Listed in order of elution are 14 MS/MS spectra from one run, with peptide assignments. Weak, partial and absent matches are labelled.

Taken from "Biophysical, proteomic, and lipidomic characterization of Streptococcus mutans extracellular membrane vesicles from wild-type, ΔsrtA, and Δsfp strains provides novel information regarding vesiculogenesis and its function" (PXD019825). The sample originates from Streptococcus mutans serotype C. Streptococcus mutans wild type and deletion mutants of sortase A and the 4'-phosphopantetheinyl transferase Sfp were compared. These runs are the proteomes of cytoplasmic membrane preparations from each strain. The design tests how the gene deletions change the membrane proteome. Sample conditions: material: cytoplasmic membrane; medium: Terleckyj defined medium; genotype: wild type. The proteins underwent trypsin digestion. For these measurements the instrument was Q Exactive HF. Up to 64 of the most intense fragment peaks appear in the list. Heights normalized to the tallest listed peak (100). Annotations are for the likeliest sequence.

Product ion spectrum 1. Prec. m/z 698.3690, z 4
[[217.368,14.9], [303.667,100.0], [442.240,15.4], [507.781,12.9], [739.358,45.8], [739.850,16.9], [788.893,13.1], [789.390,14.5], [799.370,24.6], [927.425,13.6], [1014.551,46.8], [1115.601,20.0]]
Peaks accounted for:
442.240,b4
507.781,y9++
739.358,b14++
788.893,b15++
789.390,b15++ isotope
799.370,b8
927.425,b9
1014.551,y9
1115.601,y10
Proposed sequence: LRGN[+0.9840]GQGDQHVTVNVVTPTKLNDAQK (0.85)
Matched intensity: 61%
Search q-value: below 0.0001
Protein: Chaperone protein DnaJ (dnaJ, Q8DWH2)
Organism: Streptococcus mutans

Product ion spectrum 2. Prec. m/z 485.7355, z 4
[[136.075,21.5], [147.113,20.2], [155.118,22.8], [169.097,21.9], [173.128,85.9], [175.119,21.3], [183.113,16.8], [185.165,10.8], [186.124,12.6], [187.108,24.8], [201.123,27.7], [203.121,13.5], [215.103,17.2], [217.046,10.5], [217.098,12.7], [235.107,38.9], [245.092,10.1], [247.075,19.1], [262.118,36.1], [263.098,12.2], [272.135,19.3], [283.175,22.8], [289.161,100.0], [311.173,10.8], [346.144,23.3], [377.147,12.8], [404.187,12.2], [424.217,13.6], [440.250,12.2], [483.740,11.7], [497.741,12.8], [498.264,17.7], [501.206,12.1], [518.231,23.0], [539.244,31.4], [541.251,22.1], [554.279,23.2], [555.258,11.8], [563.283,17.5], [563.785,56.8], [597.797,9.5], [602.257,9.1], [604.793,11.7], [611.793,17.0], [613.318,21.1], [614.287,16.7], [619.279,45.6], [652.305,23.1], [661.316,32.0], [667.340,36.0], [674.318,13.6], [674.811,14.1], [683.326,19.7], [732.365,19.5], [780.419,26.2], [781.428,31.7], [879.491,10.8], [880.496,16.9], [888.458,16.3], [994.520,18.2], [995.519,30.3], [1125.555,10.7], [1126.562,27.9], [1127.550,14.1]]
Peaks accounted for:
175.119,y1
187.108,a2
215.103,b2
272.135,y2-NH3
289.161,y2
311.173,int NVP
377.147,int DFN
404.187,y3
501.206,y4-NH3
518.231,y4
555.258,b10++
602.257,y5-NH3
604.793,b11++
614.287,y16+++
619.279,y5
674.318,y12-H2O++
674.811,y12-NH3++
683.326,y12++
732.365,y6
888.458,y8
Proposed sequence: VDFNVPVKDGVITNDNR, carrying a calcium ion in place of two protons (+37.947 Da) at an undetermined site (0.90)
Protein: Phosphoglycerate kinase (pgk, Q8DVV2)
Organism: Streptococcus mutans

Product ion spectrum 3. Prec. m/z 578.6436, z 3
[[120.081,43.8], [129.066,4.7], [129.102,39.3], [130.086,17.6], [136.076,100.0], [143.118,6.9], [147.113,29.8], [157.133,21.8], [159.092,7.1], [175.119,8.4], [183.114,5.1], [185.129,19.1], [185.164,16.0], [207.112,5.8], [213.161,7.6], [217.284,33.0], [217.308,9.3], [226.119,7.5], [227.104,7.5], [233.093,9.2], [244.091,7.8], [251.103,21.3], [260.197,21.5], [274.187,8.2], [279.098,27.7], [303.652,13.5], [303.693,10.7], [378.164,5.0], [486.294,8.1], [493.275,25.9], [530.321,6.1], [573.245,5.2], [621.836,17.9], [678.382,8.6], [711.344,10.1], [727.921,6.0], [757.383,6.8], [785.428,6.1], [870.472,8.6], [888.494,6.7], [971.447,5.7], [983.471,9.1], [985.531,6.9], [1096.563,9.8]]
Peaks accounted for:
129.102,y1-H2O
130.086,y1-NH3
136.076,immonium Y
147.113,y1
157.133,int LA-CO
185.129,int LA
185.164,int VI-CO
213.161,int VI
227.104,int PE
251.103,a2
260.197,y2
279.098,b2
378.164,b3
486.294,y4
621.836,y11++
678.382,y12++
727.921,y13++
785.428,y7
Proposed sequence: YDVITAERDLAPEIK at M+1 (0.99)
Matched intensity: 57%
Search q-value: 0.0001
Protein: Protein translocase subunit SecA (secA, Q8DSF0)
Organism: Streptococcus mutans

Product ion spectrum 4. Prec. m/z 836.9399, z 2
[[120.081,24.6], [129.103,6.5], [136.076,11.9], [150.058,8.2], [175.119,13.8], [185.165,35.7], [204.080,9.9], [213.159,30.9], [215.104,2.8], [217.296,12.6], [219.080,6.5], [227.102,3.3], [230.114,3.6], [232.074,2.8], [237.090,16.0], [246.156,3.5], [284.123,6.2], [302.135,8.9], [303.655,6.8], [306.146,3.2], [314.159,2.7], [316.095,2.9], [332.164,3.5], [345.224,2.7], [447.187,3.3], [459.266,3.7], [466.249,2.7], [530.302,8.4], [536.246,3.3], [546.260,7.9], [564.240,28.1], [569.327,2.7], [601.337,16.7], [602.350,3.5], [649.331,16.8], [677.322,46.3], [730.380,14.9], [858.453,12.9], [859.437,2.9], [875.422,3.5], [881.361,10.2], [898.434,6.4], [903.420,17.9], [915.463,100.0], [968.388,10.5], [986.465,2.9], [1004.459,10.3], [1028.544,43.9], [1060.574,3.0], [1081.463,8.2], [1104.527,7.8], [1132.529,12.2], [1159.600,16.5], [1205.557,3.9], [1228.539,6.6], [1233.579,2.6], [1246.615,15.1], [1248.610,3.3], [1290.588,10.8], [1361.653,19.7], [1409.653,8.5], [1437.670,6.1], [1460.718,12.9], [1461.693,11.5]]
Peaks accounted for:
175.119,y1
185.165,a2
213.159,b2
215.104,int VD
219.080,int SM
246.156,y2
284.123,int VDS-H2O
302.135,int VDS
332.164,int SMI
345.224,y3
447.187,int DSMI
459.266,y4
530.302,y5
601.337,y6
730.380,y7
858.453,y8
898.434,y9-NH3
915.463,y9
1028.544,y10
1159.600,y11
1246.615,y12
1361.653,y13
1460.718,y14
Proposed sequence: LVVDSMIGQEAANVAR (0.99)
Matched intensity: 51%
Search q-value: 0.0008
Protein: Signal recognition particle protein (ffh, Q54431)
Organism: Streptococcus mutans

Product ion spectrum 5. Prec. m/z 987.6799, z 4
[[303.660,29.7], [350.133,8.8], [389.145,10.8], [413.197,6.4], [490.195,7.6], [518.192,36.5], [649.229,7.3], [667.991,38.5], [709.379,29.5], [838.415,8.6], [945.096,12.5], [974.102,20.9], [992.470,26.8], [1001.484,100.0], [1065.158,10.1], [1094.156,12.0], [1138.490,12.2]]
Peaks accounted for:
350.133,b3
389.145,b4-H2O
518.192,b5-H2O
649.229,b6-H2O
667.991,y16+++
709.379,y11++
838.415,y21+++
945.096,y23+++
974.102,y24+++
992.470,y16-H2O++
1001.484,y16++
1065.158,y26+++
1094.156,y27+++
Proposed sequence: EGYGEMSC[+57.0215]ISC[+57.0215]C[+57.0215]VSPLDPENEDRRHNLQYFGAR at M+1 (0.90)
Matched intensity: 85%
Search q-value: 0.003
Protein: Formate acetyltransferase (pfl, Q59934)
Organism: Streptococcus mutans

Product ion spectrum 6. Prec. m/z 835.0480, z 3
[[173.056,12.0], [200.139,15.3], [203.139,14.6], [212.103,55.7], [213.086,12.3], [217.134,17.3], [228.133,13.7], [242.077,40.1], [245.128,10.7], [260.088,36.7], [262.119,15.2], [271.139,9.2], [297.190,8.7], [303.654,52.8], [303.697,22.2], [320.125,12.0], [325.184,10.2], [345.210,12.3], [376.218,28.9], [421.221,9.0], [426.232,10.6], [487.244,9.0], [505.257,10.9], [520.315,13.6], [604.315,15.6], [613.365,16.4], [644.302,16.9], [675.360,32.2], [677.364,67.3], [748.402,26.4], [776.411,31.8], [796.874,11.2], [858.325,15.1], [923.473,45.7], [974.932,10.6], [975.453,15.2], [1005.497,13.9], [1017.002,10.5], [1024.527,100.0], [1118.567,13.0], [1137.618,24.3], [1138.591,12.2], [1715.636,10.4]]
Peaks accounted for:
173.056,b2
242.077,b3-H2O
260.088,b3
297.190,int PAK
613.365,y6-CH4SO
677.364,y6
748.402,y7
796.874,y14++
975.453,y17++
1005.497,y9
Proposed sequence: DGSFFN[+0.9840]IETDEELEQAPAKM[+15.9949]SK (0.60) / DGSFFNIETDEELEQAPAKM[+15.9949]SK at M+1 (0.30)
Protein: Leucine--tRNA ligase (leuS, Q8DS85)
Organism: Streptococcus mutans

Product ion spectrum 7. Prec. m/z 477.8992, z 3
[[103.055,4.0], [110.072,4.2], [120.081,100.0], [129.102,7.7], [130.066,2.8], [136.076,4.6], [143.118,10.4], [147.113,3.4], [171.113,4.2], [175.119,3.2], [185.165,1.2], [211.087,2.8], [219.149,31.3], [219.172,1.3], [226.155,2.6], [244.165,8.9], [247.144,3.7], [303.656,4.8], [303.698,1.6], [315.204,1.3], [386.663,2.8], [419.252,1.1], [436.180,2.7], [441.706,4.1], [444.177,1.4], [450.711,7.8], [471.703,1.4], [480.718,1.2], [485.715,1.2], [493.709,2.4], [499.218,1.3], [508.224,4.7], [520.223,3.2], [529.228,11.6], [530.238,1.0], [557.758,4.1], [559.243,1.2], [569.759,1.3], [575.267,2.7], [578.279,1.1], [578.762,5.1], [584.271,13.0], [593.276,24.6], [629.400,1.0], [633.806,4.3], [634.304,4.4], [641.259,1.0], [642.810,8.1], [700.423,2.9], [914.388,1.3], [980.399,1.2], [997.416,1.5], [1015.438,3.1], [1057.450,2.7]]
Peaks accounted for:
120.081,immonium F
129.102,y1-H2O
143.118,int VA-CO
147.113,y1
171.113,int VA
219.149,a2
226.155,y2-H2O
244.165,y2
247.144,b2
315.204,y3
441.706,y8-H2O++
450.711,y8++
499.218,y9-H2O++
508.224,y9++
557.758,y10++
584.271,y11-H2O++
593.276,y11++
633.806,y12-H2O++
634.304,y12-H2O++ isotope
642.810,y12++
1015.438,y9
Proposed sequence: FVAVDALSFEAPK with a calcium ion in place of two protons (+37.947 Da) (unlocalised) (0.90)
Protein: Large ribosomal subunit protein uL4 (rplD, A0AAX1K1J5)
Organism: Streptococcus mutans

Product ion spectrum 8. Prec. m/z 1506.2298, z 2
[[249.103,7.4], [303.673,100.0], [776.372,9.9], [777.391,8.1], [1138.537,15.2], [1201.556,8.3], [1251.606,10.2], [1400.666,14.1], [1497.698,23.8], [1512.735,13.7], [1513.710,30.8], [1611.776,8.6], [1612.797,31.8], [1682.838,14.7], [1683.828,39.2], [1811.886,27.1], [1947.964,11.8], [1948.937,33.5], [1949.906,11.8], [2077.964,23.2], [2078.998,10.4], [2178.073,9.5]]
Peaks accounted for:
1138.537,y11
1497.698,precursor-NH3++
1512.735,y14
1682.838,y16
1811.886,y17
1948.937,y18
2077.964,y19
Proposed sequence: GSEIGDYIVEHQ[+0.9840]AVNFINFTGSTGIGER (0.30) / GSEIGDYIVEHQAVN[+0.9840]FINFTGSTGIGER (0.15) / GSEIGDYIVEHQAVNFINFTGSTGIGER at M+1 (0.10)

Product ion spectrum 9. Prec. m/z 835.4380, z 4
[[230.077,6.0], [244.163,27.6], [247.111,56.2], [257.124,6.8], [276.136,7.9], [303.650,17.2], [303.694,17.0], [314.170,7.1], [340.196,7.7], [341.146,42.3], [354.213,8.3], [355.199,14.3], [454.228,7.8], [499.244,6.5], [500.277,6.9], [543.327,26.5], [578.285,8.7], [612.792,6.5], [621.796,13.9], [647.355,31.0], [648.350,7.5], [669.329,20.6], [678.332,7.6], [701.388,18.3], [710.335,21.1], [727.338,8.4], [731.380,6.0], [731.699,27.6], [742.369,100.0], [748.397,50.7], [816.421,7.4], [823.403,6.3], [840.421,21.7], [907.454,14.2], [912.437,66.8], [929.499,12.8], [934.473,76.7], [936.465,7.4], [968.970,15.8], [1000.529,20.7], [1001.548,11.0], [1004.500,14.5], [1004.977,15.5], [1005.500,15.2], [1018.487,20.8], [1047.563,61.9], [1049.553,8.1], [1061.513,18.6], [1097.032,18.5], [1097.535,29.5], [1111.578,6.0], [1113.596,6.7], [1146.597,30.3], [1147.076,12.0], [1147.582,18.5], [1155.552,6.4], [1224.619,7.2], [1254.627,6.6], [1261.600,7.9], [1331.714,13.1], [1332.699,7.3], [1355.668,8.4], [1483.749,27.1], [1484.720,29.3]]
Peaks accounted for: -
Proposed sequence: unassigned

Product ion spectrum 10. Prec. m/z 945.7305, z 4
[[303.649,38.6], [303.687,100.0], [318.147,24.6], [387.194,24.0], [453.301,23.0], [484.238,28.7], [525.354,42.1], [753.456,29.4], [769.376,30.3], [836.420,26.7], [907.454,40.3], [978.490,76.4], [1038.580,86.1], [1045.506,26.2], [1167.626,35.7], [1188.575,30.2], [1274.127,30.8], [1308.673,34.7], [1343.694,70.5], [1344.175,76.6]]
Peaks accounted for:
318.147,b3
484.238,b5-CH4SO
525.354,y4
753.456,y6
1038.580,y9
1045.506,y18++
1167.626,y10
1343.694,y25++
Proposed sequence: AM[+15.9949]VETGIDFLAAGIGNIHGPYPANWEGLDLDHLKK at M+1 (0.50) / AM[+15.9949]VETGIDFLAAGIGN[+0.9840]IHGPYPANWEGLDLDHLKK (0.05)

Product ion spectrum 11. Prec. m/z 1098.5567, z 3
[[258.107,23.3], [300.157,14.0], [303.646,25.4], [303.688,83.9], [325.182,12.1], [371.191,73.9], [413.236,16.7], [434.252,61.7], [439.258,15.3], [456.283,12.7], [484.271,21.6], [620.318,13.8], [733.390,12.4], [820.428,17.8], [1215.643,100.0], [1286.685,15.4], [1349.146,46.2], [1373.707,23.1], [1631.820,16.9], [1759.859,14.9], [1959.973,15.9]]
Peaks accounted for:
258.107,int EQ
300.157,int ADL
371.191,b4
413.236,int ADLI
434.252,y3
456.283,a5
484.271,b5
620.318,y5
733.390,y6
820.428,y7
1215.643,y11
1286.685,y12
1373.707,y13
1759.859,y16
1959.973,y18
Proposed sequence: LAADLIGSSWTFASLEQESAPGQISLADMRK at M+1 (0.85)
Matched intensity: 69%
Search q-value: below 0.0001
Protein: 3-dehydroquinate dehydratase (aroD, Q8DUW4)
Organism: Streptococcus mutans

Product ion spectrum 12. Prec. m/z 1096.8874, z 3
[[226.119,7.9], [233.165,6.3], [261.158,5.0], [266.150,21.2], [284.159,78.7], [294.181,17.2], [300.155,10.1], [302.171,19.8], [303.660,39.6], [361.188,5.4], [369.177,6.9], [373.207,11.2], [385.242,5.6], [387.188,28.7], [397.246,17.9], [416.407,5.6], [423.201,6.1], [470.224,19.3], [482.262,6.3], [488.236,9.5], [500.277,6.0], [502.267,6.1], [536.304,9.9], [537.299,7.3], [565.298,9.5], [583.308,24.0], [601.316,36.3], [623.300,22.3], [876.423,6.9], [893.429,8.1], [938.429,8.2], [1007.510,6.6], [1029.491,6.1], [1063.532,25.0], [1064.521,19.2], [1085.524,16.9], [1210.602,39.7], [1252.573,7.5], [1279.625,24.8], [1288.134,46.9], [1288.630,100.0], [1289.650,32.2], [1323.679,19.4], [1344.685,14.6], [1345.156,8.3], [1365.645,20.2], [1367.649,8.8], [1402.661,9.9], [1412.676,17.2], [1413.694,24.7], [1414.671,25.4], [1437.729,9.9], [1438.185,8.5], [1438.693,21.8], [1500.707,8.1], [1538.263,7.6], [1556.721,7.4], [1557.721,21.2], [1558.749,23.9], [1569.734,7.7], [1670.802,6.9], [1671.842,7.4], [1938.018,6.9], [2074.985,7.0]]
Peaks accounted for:
226.119,int PAG
284.159,b3-H2O
294.181,y2
300.155,int IAD
302.171,b3
373.207,int TSIA
387.188,int SIAD
397.246,b4-H2O
502.267,int PAGYI
536.304,y4
583.308,b6-H2O
601.316,b6
893.429,y7
1063.532,y9
1085.524,y18-NH3++
1210.602,y10
1279.625,y22-NH3++
1288.134,y22++
1288.630,y22++ isotope
1323.679,y11
1344.685,y23++
1437.729,y25++
Proposed sequence: ITSIADIPAGYIDKENELIFGIQNDELFK plus a sodium ion in place of a proton (+21.982 Da), site not determined (0.40)

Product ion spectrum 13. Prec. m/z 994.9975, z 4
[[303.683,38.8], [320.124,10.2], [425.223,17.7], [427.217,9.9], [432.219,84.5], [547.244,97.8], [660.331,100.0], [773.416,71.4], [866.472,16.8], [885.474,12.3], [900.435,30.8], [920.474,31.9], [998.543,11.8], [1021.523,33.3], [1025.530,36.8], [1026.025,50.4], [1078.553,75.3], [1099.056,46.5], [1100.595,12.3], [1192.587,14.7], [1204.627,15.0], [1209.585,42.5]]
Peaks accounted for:
320.124,int FGD
432.219,y4
547.244,y5
660.331,y6
773.416,y7
885.474,b8
920.474,y8
998.543,b9
1021.523,y9
1025.530,b18++
1026.025,b18++ isotope
1078.553,y10
1099.056,b19++
1192.587,y11-NH3
1209.585,y11
Proposed sequence: LINKETGEIKTQEVFFGDFPLMTEMGTFIIN[+0.9840]GAER (0.90)
Matched intensity: 84%
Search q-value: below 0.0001
Protein: DNA-directed RNA polymerase subunit beta (rpoB, Q8DS46)
Organism: Streptococcus mutans

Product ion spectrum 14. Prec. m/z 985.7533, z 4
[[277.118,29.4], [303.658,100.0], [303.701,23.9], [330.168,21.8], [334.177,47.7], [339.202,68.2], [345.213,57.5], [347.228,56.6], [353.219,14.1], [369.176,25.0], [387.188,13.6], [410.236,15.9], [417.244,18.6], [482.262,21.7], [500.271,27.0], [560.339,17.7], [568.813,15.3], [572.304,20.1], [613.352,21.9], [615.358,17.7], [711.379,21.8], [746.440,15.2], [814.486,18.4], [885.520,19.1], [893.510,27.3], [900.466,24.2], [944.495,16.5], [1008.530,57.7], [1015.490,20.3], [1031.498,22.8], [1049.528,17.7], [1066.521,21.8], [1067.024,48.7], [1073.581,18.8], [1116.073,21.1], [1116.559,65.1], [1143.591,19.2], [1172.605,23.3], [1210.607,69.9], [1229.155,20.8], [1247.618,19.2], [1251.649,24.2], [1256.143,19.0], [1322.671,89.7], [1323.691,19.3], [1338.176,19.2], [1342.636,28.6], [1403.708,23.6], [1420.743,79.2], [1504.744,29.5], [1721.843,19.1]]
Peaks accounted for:
334.177,int YVA
339.202,int PQI
347.228,y3
410.236,int APQI
560.339,y5
568.813,y10++
572.304,b11++
711.379,y13++
746.440,y7
814.486,b7
885.520,b8
893.510,y8
1008.530,y9
1172.605,y32+++
1247.618,y34+++
1251.649,y11
1322.671,y12
1342.636,y24++
1721.843,y15
Proposed sequence: KAPQILYAGNSISSNYLADLVDYVADKDFSVNVISK and a sodium ion in place of a proton (+21.982 Da), position not fixed by the fragments (0.40)